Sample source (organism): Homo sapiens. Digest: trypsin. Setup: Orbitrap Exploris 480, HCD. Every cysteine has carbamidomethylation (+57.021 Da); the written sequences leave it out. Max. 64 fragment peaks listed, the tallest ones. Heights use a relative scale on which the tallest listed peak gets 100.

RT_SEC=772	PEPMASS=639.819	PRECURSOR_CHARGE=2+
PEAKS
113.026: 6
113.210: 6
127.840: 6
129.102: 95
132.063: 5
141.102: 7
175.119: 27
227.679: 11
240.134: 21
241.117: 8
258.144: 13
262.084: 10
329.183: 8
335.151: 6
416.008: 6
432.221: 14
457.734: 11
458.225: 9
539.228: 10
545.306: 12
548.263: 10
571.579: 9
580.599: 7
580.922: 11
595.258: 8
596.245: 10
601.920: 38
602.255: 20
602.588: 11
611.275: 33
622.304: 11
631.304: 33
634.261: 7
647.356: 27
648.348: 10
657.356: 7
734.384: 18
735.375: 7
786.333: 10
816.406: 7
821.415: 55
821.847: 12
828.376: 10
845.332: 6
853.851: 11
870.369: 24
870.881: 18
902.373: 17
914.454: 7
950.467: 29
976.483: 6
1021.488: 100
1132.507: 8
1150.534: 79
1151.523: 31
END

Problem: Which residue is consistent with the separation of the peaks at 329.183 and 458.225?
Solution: The gap is 129.042, which matches glutamate (E), residue mass 129.043.

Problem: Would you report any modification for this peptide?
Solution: The answer is no.

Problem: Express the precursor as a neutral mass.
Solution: M = (m/z − 1.00728) × 2 = 1277.623 Da.

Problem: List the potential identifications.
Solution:
* KEAESSPFVER (very high, 99%)

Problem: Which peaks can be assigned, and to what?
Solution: y1 = 175.119; b2-H2O = 240.134; b2-NH3 = 241.117; b2 = 258.144; b3 = 329.183; b4 = 458.225; parent-NH3++ = 631.304; y5 = 647.356; y6 = 734.384; y7 = 821.415; y8 = 950.467; y9 = 1021.488; y10-H2O = 1132.507; y10 = 1150.534

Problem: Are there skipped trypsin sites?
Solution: 1 in total, after K1.